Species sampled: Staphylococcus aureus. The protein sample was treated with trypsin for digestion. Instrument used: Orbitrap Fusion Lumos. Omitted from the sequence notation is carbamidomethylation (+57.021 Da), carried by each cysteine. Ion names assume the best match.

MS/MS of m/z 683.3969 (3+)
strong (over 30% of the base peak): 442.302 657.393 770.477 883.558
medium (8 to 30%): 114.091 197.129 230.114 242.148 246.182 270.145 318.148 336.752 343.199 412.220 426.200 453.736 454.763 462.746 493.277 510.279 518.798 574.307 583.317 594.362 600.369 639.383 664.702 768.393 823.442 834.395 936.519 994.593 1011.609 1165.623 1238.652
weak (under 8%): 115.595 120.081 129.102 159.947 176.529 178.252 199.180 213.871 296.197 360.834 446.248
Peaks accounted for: -
Proposed peptides: unidentified
Measured neutral mass: 2047.169 Da